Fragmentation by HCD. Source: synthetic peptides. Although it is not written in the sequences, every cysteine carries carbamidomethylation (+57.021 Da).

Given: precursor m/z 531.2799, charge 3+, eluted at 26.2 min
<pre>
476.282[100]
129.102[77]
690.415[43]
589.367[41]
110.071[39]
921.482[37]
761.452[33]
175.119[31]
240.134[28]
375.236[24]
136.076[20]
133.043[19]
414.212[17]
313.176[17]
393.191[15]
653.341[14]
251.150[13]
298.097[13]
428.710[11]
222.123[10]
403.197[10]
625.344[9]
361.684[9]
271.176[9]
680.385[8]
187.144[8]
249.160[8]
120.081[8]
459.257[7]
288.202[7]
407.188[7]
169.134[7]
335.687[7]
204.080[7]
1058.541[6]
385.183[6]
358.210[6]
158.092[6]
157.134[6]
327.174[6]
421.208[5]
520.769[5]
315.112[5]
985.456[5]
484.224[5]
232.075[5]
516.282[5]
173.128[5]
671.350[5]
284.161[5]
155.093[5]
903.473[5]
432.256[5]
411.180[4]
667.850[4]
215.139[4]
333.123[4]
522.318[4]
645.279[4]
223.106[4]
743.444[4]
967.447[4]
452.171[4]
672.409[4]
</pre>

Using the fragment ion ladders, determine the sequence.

In neutral form, the 3+ precursor at m/z 531.2799 has a mass of 1590.818 Da.

y series, reading in from the C-terminus, initial value water plus a proton (19.018):
y1 175.119: +156.101 = R
y2 288.202: +113.083 = L/I
y3 375.236: +87.034 = S
y4 476.282: +101.046 = T
y5 589.367: +113.085 = L/I
y6 690.415: +101.048 = T
y7 761.452: +71.037 = A
y8 921.482: +160.030 = C(+57.02)
y9 1058.541: +137.059 = H
Spacing between the final y ion and MH+: 533.28 = a gap, not read here

The b series is read from the N-terminus and starts from a proton (1.007):
b(n) 421.208: +420.201 = a gap, not read here
b(n) 671.350: +250.142 = tentatively H + L/I, order unknown

The complement of y 1058.541 lies 113.08 from b 421.208: L/I

Sequence with mass gaps: <gap 420.201>LHCATLTSLR. L stands for leucine or isoleucine, which have the same mass.

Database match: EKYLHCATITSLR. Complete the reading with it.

- EKY: calculated 420.201, observed 420.201
Its calculated mass is 1590.819 Da, and the precursor gives 1590.818.

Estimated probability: 0.99
Assignments: y4 = 476.28, y6 = 690.42, y5 = 589.37, H immonium = 110.07, y8 = 921.48, y7 = 761.45, y1 = 175.12, b2-H2O = 240.13, y3 = 375.24, Y immonium = 136.08, C(cam) immonium = 133.04, int YLH = 414.21, b5-H2O = 653.34, int LH = 251.15, int HC = 298.10, b3-H2O = 403.20, y2-NH3 = 271.18, int TI-CO = 187.14, y4-NH3 = 459.26, y2 = 288.20, b6-H2O²⁺ = 407.19, int CA-CO = 204.08, y9 = 1058.54, y3-NH3 = 358.21, y1-NH3 = 158.09, b5-H2O²⁺ = 327.17, b3 = 421.21, y9-H2O²⁺ = 520.77, int CAT-H2O = 315.11, b8-H2O = 985.46, int CA = 232.08, b4-H2O = 516.28, b5 = 671.35, y8-H2O = 903.47, int LHC = 411.18, y11²⁺ = 667.85, int TI = 215.14, int CAT = 333.12, y7-H2O = 743.44, y6-H2O = 672.41